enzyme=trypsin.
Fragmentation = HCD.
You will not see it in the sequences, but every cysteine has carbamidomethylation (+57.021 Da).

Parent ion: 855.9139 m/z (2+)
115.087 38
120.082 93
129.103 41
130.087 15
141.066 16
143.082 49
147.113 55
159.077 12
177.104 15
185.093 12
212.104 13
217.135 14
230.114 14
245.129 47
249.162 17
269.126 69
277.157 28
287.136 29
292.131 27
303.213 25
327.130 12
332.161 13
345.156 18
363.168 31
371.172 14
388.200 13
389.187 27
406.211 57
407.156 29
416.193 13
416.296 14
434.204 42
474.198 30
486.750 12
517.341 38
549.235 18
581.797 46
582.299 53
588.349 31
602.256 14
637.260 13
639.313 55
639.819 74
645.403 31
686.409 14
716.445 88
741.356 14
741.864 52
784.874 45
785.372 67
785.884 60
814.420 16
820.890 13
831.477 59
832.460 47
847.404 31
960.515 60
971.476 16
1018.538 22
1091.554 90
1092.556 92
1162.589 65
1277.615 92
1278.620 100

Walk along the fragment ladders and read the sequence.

Neutral precursor mass: 1709.813 Da, from m/z 855.9139 at charge 2+.

y ladder, starting at 19.018 for water plus a proton, read from the C-terminus:
y1 147.113: +128.095 = K
y2 303.213: +156.100 = R
y3 416.296: +113.083 = L/I
y4 517.341: +101.045 = T
y5 645.403: +128.062 = Q
y6 716.445: +71.042 = A
y7 831.477: +115.032 = D
y8 960.515: +129.038 = E
y9 1091.554: +131.039 = M
y10 1162.589: +71.035 = A
y11 1277.615: +115.026 = a mass that would fit D
Last y ion to whole peptide (MH+): 433.21 = an unresolved gap

b ladder (N-terminus first), start = proton (1.007):
b2 143.082: +142.075 = a mass that would fit A + A
b3 230.114: +87.032 = S
b4 287.136: +57.022 = G
b5 434.204: +147.068 = F
b6 549.235: +115.031 = a mass that would fit D

So far the sequence reads {142.075}SGF{115.031}AMEDAQTLRK, with masses in place of the unread parts. I and L are not distinguished.

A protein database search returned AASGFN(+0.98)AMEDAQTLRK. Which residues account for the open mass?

142.075 = AA (calculated 142.074)
115.031 = N(+0.98) (calculated 115.027)
Peptide mass: 1709.804 Da (calculated).

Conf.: 99%
Assigned peaks: a2 115.087; F immonium 120.082; y1-H2O 129.103; y1-NH3 130.087; int AS-H2O 141.066; b2 143.082; y1 147.113; int AS 159.077; b3-H2O 212.104; b3 230.114; b4-H2O 269.126; b4 287.136; int SGF 292.131; y2 303.213; int ASGF 363.168; a5 406.211; int SGFN(+0.98) 407.156; b5-H2O 416.193; y3 416.296; b5 434.204; y4 517.341; b6 549.235; y10^2 581.797; y10^2 iso1 582.299; b7-H2O 602.256; y11^2 639.313; y11^2 iso1 639.819; y5 645.403; y6 716.445; y13^2 741.356; y14^2 784.874; y14^2 iso1 785.372; y7 831.477; parent-NH3^2 847.404; y8 960.515; y9 1091.554; y9 iso1 1092.556; y10 1162.589; y11 1277.615; y11 iso1 1278.620